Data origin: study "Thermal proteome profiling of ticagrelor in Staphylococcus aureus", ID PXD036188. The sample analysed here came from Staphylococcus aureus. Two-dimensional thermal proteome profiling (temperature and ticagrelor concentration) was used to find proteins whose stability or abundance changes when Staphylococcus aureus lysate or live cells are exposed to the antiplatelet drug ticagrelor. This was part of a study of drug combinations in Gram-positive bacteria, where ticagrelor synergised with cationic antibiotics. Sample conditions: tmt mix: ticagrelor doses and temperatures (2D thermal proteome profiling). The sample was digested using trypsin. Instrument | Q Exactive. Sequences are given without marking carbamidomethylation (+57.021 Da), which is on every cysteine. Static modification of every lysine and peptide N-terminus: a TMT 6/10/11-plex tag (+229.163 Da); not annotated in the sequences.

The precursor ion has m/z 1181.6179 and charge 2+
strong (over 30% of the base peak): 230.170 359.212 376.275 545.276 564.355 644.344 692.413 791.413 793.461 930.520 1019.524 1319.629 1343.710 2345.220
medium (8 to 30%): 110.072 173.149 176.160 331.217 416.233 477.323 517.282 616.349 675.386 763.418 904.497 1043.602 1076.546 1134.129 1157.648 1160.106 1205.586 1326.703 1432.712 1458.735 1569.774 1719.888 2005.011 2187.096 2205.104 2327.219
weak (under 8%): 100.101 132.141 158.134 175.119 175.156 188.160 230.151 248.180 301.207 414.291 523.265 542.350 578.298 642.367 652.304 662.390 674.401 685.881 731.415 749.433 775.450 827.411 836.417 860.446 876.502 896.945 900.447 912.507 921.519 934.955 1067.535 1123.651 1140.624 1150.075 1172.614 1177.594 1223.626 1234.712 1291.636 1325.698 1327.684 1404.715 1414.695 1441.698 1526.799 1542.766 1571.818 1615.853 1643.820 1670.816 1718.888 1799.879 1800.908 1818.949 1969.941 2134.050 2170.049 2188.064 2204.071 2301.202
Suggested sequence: EGEVFLDGENIHTQSTK
Match confidence: confident
Mods: only the fixed ones
Formula: C97[13C]8H166N24[15N]2O35
Calculated mass: 2361.2218 Da
Explained intensity: 76%
Backbone bonds with an ion: 16 of 16
Residues whose order the peaks leave open: none
Identified fragments: {"H immonium": 110.072, "cleaved tag": 230.170, "a1": 331.217, "b1": 359.212, "y1": 376.275, "b2": 416.233, "y2": 477.323, "a3": 517.282, "b3": 545.276, "y3": 564.355, "a4": 616.349, "b4": 644.344, "y4-H2O": 674.401, "y4-NH3": 675.386, "y4": 692.413, "a5": 763.418, "y5-H2O": 775.450, "b5": 791.413, "y5": 793.461, "a6": 876.502, "b6": 904.497, "y6-H2O": 912.507, "y6": 930.520, "b7": 1019.524, "y7": 1043.602, "b8": 1076.546, "y8-NH3": 1140.624, "y8": 1157.648, "precursor-H2O++": 1172.614, "a9": 1177.594, "b9": 1205.586, "a10": 1291.636, "b10": 1319.629, "y10-H2O": 1325.698, "y10": 1343.710, "a11": 1404.715, "b11-H2O": 1414.695, "b11": 1432.712, "y11-NH3": 1441.698, "y11": 1458.735, "b12": 1569.774, "y12": 1571.818, "b13": 1670.816, "y13": 1718.888, "b16-NH3": 1969.941}